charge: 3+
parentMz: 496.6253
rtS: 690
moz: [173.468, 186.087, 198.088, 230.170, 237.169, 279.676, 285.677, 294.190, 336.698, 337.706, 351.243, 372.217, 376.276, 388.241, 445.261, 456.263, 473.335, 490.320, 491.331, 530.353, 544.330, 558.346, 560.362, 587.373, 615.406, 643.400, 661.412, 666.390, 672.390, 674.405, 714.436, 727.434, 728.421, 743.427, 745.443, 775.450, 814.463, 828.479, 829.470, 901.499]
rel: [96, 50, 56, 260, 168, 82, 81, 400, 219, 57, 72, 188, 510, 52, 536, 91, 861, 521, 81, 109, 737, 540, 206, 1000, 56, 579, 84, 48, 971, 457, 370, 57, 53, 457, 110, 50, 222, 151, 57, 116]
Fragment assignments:
ion	m/z
y_1	376.276
y_2	490.320
y_3	587.373
y_3++	294.190
y_4	674.405
y_4++	337.706
y_5	745.443
b_2	388.241
b_3	445.261
b_4	558.346
b_5	672.390
b_6	743.427
b_7	814.463
b_8	901.499
y_3-NH3++	285.677
y_5-H2O	727.434
y_5-NH3	728.421
a_4	530.353
int. NA	186.087
whole tag	230.170
Peptide candidates: {"[TMT6plex]-SAGINAASPNK[TMT6plex]": "almost certain, 99%"}
Modified residues: a TMT 6/10/11-plex tag on the N-terminus and a TMT 6/10/11-plex tag on K11
Molecular formula: C58[13C]8H112N16[15N]2O20
Bond coverage: 9 of 10
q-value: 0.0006
From protein: Maltose/maltodextrin-binding periplasmic protein (malE, P0AEX9)
Species: Escherichia coli
Precursor neutral mass: 1486.854 Da
Cleavage: one end was not made by the enzyme
Order not fixed by the main ion series: S1-A2

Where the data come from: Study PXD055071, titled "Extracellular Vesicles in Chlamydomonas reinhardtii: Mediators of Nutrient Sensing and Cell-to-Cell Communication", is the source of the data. The sample is from Chlamydomonas reinhardtii. Cleaved with trypsin. Fragment spectra were generated by HCD and measured on Orbitrap Fusion.